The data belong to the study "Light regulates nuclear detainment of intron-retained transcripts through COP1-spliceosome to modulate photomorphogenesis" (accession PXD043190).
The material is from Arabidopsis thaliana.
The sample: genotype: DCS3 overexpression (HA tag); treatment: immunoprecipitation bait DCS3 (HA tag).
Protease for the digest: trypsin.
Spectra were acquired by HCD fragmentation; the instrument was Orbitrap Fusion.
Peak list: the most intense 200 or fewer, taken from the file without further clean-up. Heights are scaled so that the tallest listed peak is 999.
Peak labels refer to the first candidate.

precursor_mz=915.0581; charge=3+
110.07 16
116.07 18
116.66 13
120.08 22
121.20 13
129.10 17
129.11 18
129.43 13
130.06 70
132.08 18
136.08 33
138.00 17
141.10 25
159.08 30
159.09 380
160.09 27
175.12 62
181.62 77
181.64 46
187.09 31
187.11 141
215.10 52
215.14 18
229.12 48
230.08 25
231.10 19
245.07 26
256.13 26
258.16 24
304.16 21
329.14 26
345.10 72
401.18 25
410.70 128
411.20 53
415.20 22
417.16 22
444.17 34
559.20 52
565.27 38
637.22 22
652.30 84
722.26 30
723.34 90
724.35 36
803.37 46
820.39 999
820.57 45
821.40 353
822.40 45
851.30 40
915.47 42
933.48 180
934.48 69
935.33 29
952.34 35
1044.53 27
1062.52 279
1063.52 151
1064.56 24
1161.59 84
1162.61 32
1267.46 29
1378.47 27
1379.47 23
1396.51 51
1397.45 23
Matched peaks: 175.12 is y1; 304.16 is y2; 565.27 is y4; 652.30 is y5; 723.34 is y6; 820.39 is y7; 410.70 is y7++; 933.48 is y8; 1062.52 is y9; 1161.59 is y10; 215.10 is b2; 329.14 is b3; 444.17 is b4; 559.20 is b5; 722.26 is b6; 851.30 is b7; 1267.46 is b11; 1396.51 is b12; 401.18 is y3-NH3; 803.37 is y7-NH3; 935.33 is b8-NH3; 187.11 is a2; 159.08 is internal AS; 229.12 is internal VE; 230.08 is internal ND; 231.10 is internal ET; 245.07 is internal DE; 256.13 is internal PAS; 345.10 is internal NDD; 415.20 is internal EWV; 417.16 is internal TEAD; 120.08 is immonium F; 129.11 is immonium R; 136.08 is immonium Y; 159.09 is immonium W; 160.09 is immonium W M+1; 411.20 is y7++ M+1; 724.35 is y6 M+1; 821.40 is y7 M+1; 822.40 is y7 M+2; 934.48 is y8 M+1; 1063.52 is y9 M+1
Peptide candidates:
1. DVNDDYETEADEWVELPASFNER 99%
Mods: none
Chemical formula: C118H167N29O47
Calculated mass: 2742.1569 Da
Precursor mass error: -1.6 ppm
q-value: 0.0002
Observed mass: 2742.152 Da
Residues the ladder does not order: D1-V2, T8-D11, F20-N21